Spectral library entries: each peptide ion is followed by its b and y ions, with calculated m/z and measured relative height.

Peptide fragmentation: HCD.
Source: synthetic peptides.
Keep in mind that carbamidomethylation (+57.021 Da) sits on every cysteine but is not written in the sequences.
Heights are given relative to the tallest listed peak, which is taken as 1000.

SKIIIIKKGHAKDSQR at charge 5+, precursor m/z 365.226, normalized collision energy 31
mass=175.119;height=160 [y1]
mass=216.134;height=380 [b2]
mass=281.147;height=30 [y7+++]
mass=300.155;height=10 [y8+++]
mass=303.178;height=70 [y2]
mass=317.169;height=60 [y5++]
mass=329.218;height=440 [b3]
mass=342.853;height=30 [y9+++]
mass=352.688;height=120 [y6++]
mass=385.551;height=270 [y10+++]
mass=390.210;height=390 [y3]
mass=421.217;height=230 [y7++]
mass=423.246;height=380 [y11+++]
mass=442.302;height=410 [b4]
mass=449.728;height=390 [y8++]
mass=460.941;height=280 [y12+++]
mass=498.635;height=150 [y13+++]
mass=505.237;height=430 [y4]
mass=513.776;height=1000 [y9++]
mass=555.386;height=60 [b5]
mass=577.823;height=910 [y10++]
mass=633.331;height=200 [y5]
mass=634.365;height=330 [y11++]
mass=690.907;height=60 [y12++]
mass=704.369;height=230 [y6]
mass=747.449;height=20 [y13++]
mass=841.427;height=40 [y7]
mass=898.449;height=140 [y8]
mass=1026.544;height=30 [y9]

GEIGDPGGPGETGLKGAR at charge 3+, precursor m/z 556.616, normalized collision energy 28
mass=187.071;height=90 [b2]
mass=300.155;height=40 [b3]
mass=303.178;height=20 [y3]
mass=351.716;height=10 [y7++]
mass=357.177;height=10 [b4]
mass=472.204;height=30 [b5]
mass=493.275;height=70 [y10++]
mass=521.786;height=70 [y11++]
mass=550.296;height=70 [y12++]
mass=598.823;height=1000 [y13++]
mass=601.378;height=10 [y6]
mass=656.336;height=70 [y14++]
mass=684.847;height=230 [y15++]
mass=702.426;height=30 [y7]
mass=741.389;height=80 [y16++]
mass=985.543;height=20 [y10]
mass=1099.585;height=10 [y12]

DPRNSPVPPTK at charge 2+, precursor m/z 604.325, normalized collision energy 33
mass=147.113;height=30 [y1]
mass=345.213;height=40 [y3]
mass=442.266;height=280 [y4]
mass=546.812;height=1000 [y10++]
mass=766.384;height=40 [b7]

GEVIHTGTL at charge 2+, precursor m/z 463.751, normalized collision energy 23
mass=132.102;height=310 [y1]
mass=187.071;height=690 [b2]
mass=233.150;height=70 [y2]
mass=286.140;height=210 [b3]
mass=370.719;height=200 [y7++]
mass=391.219;height=40 [y4]
mass=398.203;height=40 [b8++]
mass=399.224;height=20 [b4]
mass=435.240;height=10 [y8++]
mass=528.278;height=230 [y5]
mass=536.283;height=80 [b5]
mass=637.330;height=40 [b6]
mass=641.362;height=540 [y6]
mass=694.352;height=60 [b7]
mass=740.430;height=1000 [y7]
mass=795.400;height=360 [b8]

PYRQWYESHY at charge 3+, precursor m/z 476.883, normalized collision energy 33
mass=182.081;height=890 [y1]
mass=261.123;height=70 [b2]
mass=273.145;height=70 [b4++]
mass=319.140;height=720 [y2]
mass=366.185;height=190 [b5++]
mass=406.172;height=410 [y3]
mass=417.224;height=180 [b3]
mass=447.716;height=100 [b6++]
mass=512.238;height=110 [b7++]
mass=535.215;height=330 [y4]
mass=545.283;height=190 [b4]
mass=555.754;height=140 [b8++]
mass=584.762;height=350 [y8++]
mass=666.294;height=1000 [y9++]
mass=698.278;height=240 [y5]
mass=731.362;height=290 [b5]
mass=884.357;height=50 [y6]
mass=894.426;height=90 [b6]
mass=1023.468;height=110 [b7]
mass=1110.500;height=50 [b8]

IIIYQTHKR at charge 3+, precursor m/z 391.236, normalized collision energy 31
mass=175.119;height=420 [y1]
mass=220.640;height=10 [y3++]
mass=227.175;height=340 [b2]
mass=271.164;height=10 [y4++]
mass=303.214;height=140 [y2]
mass=335.193;height=170 [y5++]
mass=416.725;height=1000 [y6++]
mass=440.273;height=210 [y3]
mass=473.267;height=820 [y7++]
mass=529.809;height=230 [y8++]
mass=541.320;height=580 [y4]
mass=669.379;height=740 [y5]
mass=832.442;height=680 [y6]
mass=945.526;height=40 [y7]

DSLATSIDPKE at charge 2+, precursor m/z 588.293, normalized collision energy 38
mass=148.060;height=30 [y1]
mass=203.066;height=130 [b2]
mass=276.155;height=230 [y2]
mass=316.150;height=130 [b3]
mass=373.208;height=1000 [y3]
mass=387.187;height=30 [b4]
mass=488.235;height=70 [y4]
mass=601.319;height=20 [y5]
mass=688.351;height=40 [y6]
mass=789.399;height=60 [y7]
mass=860.436;height=50 [y8]

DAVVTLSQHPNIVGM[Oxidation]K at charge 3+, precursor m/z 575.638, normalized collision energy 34
mass=147.113;height=300 [y1]
mass=187.071;height=1000 [b2]
mass=286.140;height=750 [b3]
mass=294.148;height=80 [y2]
mass=351.170;height=300 [y3]
mass=385.208;height=70 [b4]
mass=387.713;height=20 [y7++]
mass=450.238;height=100 [y4]
mass=456.242;height=120 [y8++]
mass=520.271;height=30 [y9++]
mass=563.322;height=30 [y5]
mass=563.787;height=250 [y10++]
mass=620.329;height=210 [y11++]
mass=670.853;height=520 [y12++]
mass=677.365;height=40 [y6]
mass=720.387;height=350 [y13++]
mass=769.922;height=50 [y14++]
mass=774.418;height=400 [y7]
mass=911.477;height=100 [y8]
mass=1039.535;height=10 [y9]
mass=1126.567;height=50 [y10]
mass=1239.651;height=10 [y11]

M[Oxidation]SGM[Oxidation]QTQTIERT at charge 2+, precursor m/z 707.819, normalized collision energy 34
mass=120.066;height=20 [y1]
mass=235.075;height=1000 [b2]
mass=276.167;height=690 [y2]
mass=292.096;height=490 [b3]
mass=405.209;height=900 [y3]
mass=439.132;height=250 [b4]
mass=488.757;height=20 [y8++]
mass=518.293;height=610 [y4]
mass=562.274;height=40 [y9++]
mass=567.190;height=60 [b5]
mass=590.785;height=20 [y10++]
mass=619.341;height=960 [y5]
mass=648.290;height=20 [b11++]
mass=747.400;height=750 [y6]
mass=796.296;height=10 [b7]
mass=848.447;height=890 [y7]
mass=976.506;height=570 [y8]
mass=1123.541;height=80 [y9]
mass=1180.563;height=160 [y10]
mass=1267.595;height=80 [y11]